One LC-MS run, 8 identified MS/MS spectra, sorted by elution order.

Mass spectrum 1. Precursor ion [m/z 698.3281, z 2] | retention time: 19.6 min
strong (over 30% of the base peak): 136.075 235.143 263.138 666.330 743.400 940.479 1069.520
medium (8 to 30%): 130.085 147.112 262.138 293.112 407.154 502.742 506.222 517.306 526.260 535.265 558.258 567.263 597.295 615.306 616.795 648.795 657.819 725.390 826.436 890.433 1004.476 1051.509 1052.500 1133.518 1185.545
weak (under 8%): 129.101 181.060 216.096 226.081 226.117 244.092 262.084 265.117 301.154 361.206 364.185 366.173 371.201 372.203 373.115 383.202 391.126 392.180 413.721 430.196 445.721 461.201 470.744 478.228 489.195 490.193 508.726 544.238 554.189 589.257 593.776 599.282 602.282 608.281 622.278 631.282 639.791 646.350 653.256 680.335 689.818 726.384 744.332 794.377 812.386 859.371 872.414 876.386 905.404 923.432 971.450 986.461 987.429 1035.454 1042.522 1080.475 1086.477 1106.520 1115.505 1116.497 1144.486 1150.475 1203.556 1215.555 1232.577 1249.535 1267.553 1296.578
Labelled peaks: y1 +K = 147.112; y2 +D = 262.138; y3 +V = 361.206; y4 +R = 517.306; y5 +E = 646.350; y6 +P = 743.400; y6^2 = 372.203; y7 +M[Oxidation] = 890.433; y7^2 = 445.721; y8 +N = 1004.476; y8^2 = 502.742; y9 +E = 1133.518; y9^2 = 567.263; y10 +Y = 1296.578; y10^2 = 648.795; b2 +VY = 263.138; b3 +E = 392.180; b4 +N = 506.222; b5 +M[Oxidation] = 653.256; b8 +PER = 1035.454; b10 +VD = 1249.535; y1-18 = 129.101; y1-17 = 130.085; y6-18 = 725.390; y7-64 = 826.436; y7-64^2 = 413.721; y8-64 = 940.479; y8-18 = 986.461; y8-64^2 = 470.744; y9-64 = 1069.520; y9-18 = 1115.505; y9-64^2 = 535.265; y9-18^2 = 558.258; y10-64 = 1232.577; y10-64^2 = 616.795; y10-18^2 = 639.791; b4-17 = 489.195; b5-64 = 589.257; b8-64 = 971.450; b9-18 = 1116.497; b10-64 = 1185.545; a2 = 235.143; a3 = 364.185; a4 = 478.228; precursor-64^2 = 666.330; precursor-17^2 = 689.818; internal EN-28 = 216.096; internal EN-18 = 226.081; internal EN = 244.092; internal NM[Oxidation] = 262.084; internal YE-28 = 265.117; internal YE = 293.112; internal RVD = 371.201; internal ENM[Oxidation]-18 = 373.115; internal PER = 383.202; internal ENM[Oxidation] = 391.126; internal YEN = 407.154; internal YENM[Oxidation] = 554.189; internal PERVD = 597.295; imm(Y) = 136.075
First choice: VYENM[Oxidation]PERVDK - firm, 99%

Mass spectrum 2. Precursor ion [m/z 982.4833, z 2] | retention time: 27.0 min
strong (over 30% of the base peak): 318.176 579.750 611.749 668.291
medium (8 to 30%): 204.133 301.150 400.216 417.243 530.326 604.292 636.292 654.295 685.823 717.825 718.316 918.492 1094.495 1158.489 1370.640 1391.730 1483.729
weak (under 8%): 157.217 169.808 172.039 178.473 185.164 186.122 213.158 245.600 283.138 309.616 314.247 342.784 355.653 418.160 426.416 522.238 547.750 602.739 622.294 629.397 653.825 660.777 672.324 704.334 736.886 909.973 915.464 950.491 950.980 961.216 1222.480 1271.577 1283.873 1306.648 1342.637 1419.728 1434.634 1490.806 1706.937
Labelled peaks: y2 +GK = 204.133; y3 +N = 318.176; y4 +V = 417.243; y5 +I = 530.326; y6 +V = 629.397; b9 = 1222.480; b9^2 = 611.749; b10^2 +I = 668.291; b11 +V = 1434.634; b11^2 = 717.825; y2-18 = 186.122; y3-17 = 301.150; y4-17 = 400.216; b9-64 = 1158.489; b9-18^2 = 602.739; b10-64 = 1271.577; b11-64 = 1370.640; b12-64 = 1483.729; precursor-64^2 = 950.491; internal IV-28 = 185.164; internal IV = 213.158
First choice: M[Oxidation]YNRHEM[Oxidation]LDIVIVNGK - good, 90%

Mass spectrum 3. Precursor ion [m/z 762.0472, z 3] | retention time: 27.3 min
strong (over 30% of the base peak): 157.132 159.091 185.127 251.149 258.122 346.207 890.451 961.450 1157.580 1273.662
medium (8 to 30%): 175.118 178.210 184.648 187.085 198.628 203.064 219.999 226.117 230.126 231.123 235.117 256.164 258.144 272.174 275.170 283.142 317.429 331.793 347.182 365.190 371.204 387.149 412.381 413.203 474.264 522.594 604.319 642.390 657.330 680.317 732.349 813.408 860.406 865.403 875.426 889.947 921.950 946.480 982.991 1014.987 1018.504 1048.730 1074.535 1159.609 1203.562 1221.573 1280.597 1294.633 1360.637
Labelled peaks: y3 +GAK = 275.170; y4 +A = 346.207; y5 +Q = 474.264; y7 +EE = 732.349; y8 +Q = 860.406; y9 +T = 961.450; y10 +L = 1074.535; y11 +M[Oxidation] = 1221.573; y15^2 = 865.403; y16^2 +L = 921.950; y17^2 +W = 1014.987; b2 +AL = 185.127; b3 +A = 256.164; y3-17 = 258.144; y11-64 = 1157.580; y11-18 = 1203.562; y12-64 = 1294.633; y16-64^2 = 889.947; y17-64^2 = 982.991; a2 = 157.132; internal AW-28 = 230.126; internal AW = 258.122; internal LAW = 371.204; internal QEE = 387.149; imm(W) = 159.091; y16-64^2 iso1 = 890.451
First choice: ALAWLENKHM[Oxidation]LTQEEQAGAK - firm, 99%

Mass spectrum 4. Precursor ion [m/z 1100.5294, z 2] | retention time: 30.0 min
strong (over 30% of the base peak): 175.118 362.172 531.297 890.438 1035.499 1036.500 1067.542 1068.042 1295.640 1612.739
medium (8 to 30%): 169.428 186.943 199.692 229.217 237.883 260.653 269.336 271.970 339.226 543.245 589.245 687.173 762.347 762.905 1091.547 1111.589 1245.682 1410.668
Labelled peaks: y4 = 531.297; y7 +PFD = 890.438; y10 +YNK = 1295.640; y11 +D = 1410.668; y13 +SD = 1612.739; b3 +TLM[Oxidation] = 362.172
First choice: TLM[Oxidation]ILSDDYNKPFDNNRK - good, 90%

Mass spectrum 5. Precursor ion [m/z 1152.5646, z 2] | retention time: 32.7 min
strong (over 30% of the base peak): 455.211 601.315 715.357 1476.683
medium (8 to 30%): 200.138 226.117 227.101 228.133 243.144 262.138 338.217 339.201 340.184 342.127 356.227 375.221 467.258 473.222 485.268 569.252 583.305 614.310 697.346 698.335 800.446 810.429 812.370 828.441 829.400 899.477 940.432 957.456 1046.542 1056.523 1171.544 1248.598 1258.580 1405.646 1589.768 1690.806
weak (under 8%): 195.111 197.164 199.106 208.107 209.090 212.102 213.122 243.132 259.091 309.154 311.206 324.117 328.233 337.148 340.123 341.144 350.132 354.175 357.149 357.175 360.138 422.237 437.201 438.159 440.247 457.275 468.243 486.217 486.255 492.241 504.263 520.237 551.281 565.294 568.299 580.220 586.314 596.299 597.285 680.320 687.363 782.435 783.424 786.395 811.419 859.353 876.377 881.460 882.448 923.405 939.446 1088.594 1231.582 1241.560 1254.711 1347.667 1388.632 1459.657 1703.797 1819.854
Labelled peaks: y2 +DK = 262.138; y3 +L = 375.221; y4 +E = 504.263; y5 +P = 601.315; y7 +NN = 829.400; y8 +Q = 957.456; y9 +V = 1056.523; y10 +D = 1171.544; y11 +S = 1258.580; y12 +F = 1405.646; y13 +A = 1476.683; y15 +TI = 1690.806; y16 +E = 1819.854; b2 +KN = 243.144; b3 +I = 356.227; b4 +E = 485.268; b5 +E = 614.310; b6 +T = 715.357; b7 +I = 828.441; b8 +A = 899.477; b9 +F = 1046.542; b11 +SD = 1248.598; b12 +V = 1347.667; b14 +QN = 1589.768; b15 +N = 1703.797; y4-18 = 486.255; y5-18 = 583.305; y7-17 = 812.370; y8-18 = 939.446; y8-17 = 940.432; y11-17 = 1241.560; y12-17 = 1388.632; y13-17 = 1459.657; b2-17 = 226.117; b3-18 = 338.217; b3-17 = 339.201; b4-18 = 467.258; b4-17 = 468.243; b5-18 = 596.299; b5-17 = 597.285; b6-18 = 697.346; b6-17 = 698.335; b7-18 = 810.429; b7-17 = 811.419; b8-18 = 881.460; b8-17 = 882.448; b11-17 = 1231.582; a3 = 328.233; a4 = 457.275; a5 = 586.314; a6 = 687.363; a7 = 800.446; internal PE-28 = 199.106; internal NI-28 = 200.138; internal PE-18 = 209.090; internal NP = 212.102; internal PE = 227.101; internal NI = 228.133; internal IE = 243.132; internal EE = 259.091; internal PEL = 340.184; internal NPE = 341.144; internal EET-18 = 342.127; internal FSD = 350.132; internal QNN = 357.149; internal NIE = 357.175; internal EET = 360.138; internal PELD = 455.211; internal IEET = 473.222; internal NIEE = 486.217
First choice: KNIEETIAFSDVQNNPELDK - firm, 99%

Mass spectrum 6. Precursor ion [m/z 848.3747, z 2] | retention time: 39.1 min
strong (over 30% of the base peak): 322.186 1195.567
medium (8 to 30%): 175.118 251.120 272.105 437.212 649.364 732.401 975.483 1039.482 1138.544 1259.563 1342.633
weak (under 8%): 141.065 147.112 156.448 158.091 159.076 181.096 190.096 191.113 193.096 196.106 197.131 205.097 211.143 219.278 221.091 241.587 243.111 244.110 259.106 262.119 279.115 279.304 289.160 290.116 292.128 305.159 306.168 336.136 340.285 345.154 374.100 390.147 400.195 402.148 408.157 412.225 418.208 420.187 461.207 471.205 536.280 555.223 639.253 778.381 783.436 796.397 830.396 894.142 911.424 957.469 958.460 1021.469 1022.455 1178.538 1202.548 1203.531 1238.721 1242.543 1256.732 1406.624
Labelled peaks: y1 +R = 175.118; y2 +F = 322.186; y3 +D = 437.212; y4 +V = 536.280; y5 +I = 649.364; y6 +M[Oxidation] = 796.397; y7 +D = 911.424; y8 +Q = 1039.482; y9 +Y = 1202.548; y10 +G = 1259.563; y11 +F = 1406.624; b2 +GT = 159.076; b3 +M = 290.116; y1-17 = 158.091; y2-17 = 305.159; y3-17 = 420.187; y6-64 = 732.401; y6-18 = 778.381; y8-64 = 975.483; y8-18 = 1021.469; y8-17 = 1022.455; y9-64 = 1138.544; y10-64 = 1195.567; y10-17 = 1242.543; y11-64 = 1342.633; b2-18 = 141.065; b3-18 = 272.105; b6-18 = 639.253; a3 = 262.119; internal GY-28 = 193.096; internal FG = 205.097; internal GY = 221.091; internal MF-28 = 251.120; internal MF = 279.115; internal YQ = 292.128; internal MFG = 336.136
First choice: GTMFGYQDM[Oxidation]IVDFR - firm, 99%

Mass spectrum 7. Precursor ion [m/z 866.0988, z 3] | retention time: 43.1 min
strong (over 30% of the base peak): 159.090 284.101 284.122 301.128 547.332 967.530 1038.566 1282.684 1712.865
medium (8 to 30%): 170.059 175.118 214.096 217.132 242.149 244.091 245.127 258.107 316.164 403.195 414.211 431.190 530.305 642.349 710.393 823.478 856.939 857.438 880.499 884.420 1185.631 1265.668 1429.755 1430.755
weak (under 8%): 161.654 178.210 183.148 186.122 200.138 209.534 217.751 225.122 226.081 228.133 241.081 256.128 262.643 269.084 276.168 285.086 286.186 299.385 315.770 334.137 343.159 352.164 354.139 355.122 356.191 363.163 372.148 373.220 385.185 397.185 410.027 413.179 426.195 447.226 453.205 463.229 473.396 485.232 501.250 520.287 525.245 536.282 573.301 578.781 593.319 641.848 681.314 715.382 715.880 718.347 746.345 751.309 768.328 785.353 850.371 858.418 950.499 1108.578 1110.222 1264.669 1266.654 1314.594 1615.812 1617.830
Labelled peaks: y1 +R = 175.118; y4 +PFK = 547.332; y5 +Y = 710.393; y6 +L = 823.478; y7 +G = 880.499; y8 +S = 967.530; y9 +A = 1038.566; y10 +F = 1185.631; y10^2 = 593.319; y11 +P = 1282.684; y11^2 = 641.848; y12 +F = 1429.755; y12^2 = 715.382; y14 +GE = 1615.812; y15 +P = 1712.865; y15^2 = 856.939; b2 +WN = 301.128; b3 +L = 414.211; b6 +QEN = 785.353; b7 +V = 884.420; b11 = 1314.594; y2-17 = 286.186; y3-17^2 = 217.132; y4-17 = 530.305; y8-17 = 950.499; y11-18 = 1264.669; y11-17 = 1265.668; b2-17 = 284.101; b3-17 = 397.185; b4-17 = 525.245; b6-17 = 768.328; internal NL-28 = 200.138; internal EN-18 = 226.081; internal NL = 228.133; internal LQ = 242.149; internal EN = 244.091; internal FP = 245.127; internal QE = 258.107; internal FK = 276.168; internal PGE = 284.122; internal PFA = 316.164; internal GEF = 334.137; internal ENV = 343.159; internal QEN-18 = 354.139; internal NLQ = 356.191; internal FASG = 363.163; internal QEN = 372.148; internal PFK = 373.220; internal PFAS = 403.195; internal PGEF = 431.190; internal FPFA = 463.229; internal NLQE = 485.232; internal YPFK = 536.282; internal PFASGL = 573.301; imm(W) = 159.090; y11^2 iso1 = 642.349; y12^2 iso1 = 715.880; y15^2 iso1 = 857.438; y12 iso1 = 1430.755
First choice: WNLQENVPGEFPFASGLYPFKR - firm, 99%

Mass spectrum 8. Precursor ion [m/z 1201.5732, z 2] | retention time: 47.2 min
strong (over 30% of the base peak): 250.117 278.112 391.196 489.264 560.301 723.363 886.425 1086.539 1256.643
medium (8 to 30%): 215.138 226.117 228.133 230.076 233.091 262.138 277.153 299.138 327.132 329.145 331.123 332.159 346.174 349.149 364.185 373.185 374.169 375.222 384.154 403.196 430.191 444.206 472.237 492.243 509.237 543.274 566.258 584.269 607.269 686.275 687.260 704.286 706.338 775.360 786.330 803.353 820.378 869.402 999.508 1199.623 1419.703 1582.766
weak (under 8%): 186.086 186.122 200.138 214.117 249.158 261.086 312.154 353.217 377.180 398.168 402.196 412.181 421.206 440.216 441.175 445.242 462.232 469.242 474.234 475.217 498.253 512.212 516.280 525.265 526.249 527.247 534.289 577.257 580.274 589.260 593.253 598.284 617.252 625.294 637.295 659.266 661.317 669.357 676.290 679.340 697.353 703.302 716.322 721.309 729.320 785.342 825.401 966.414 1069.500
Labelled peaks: y2 +DK = 262.138; y3 +L = 375.222; y4 +N = 489.264; y5 +A = 560.301; y6 +Y = 723.363; y7 +Y = 886.425; y8 +L = 999.508; y9 +S = 1086.539; y10 +I = 1199.623; y11 +G = 1256.643; y12 +Y = 1419.703; y13 +Y = 1582.766; b2 +NY = 278.112; b3 +L = 391.196; b4 +T = 492.243; b5 +D = 607.269; b6 +N = 721.309; b7 +V = 820.378; y4-17 = 472.237; y5-17 = 543.274; y6-17 = 706.338; y7-17 = 869.402; b2-17 = 261.086; b3-18 = 373.185; b3-17 = 374.169; b4-18 = 474.234; b4-17 = 475.217; b5-18 = 589.260; b6-18 = 703.302; b6-17 = 704.286; b7-17 = 803.353; b8-17 = 966.414; a2 = 250.117; internal AN = 186.086; internal NV-28 = 186.122; internal NL-28 = 200.138; internal NV = 214.117; internal LT = 215.138; internal NL = 228.133; internal DN = 230.076; internal YL-28 = 249.158; internal YL = 277.153; internal YY-28 = 299.138; internal YY = 327.132; internal DNV = 329.145; internal TDN = 331.123; internal SLY-18 = 346.174; internal YAN = 349.149; internal SLY = 364.185; internal NVY = 377.180; internal YYG = 384.154; internal YYA = 398.168; internal YGIS = 421.206; internal TDNV = 430.191; internal LYY = 440.216; internal LTDN = 444.206; internal YANL = 462.232; internal YYAN = 512.212; internal SLYY = 527.247
First choice: NYLTDNVYYGISLYYANLDK - firm, 99%

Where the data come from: Species of origin: Flavobacterium johnsoniae UW101. Recorded for this sample: strain: UW101; material: soluble fraction; extract: SDS-PAGE gel bands, trypsin digest. Enzyme: trypsin. Acquisition instrument: Orbitrap Fusion Lumos.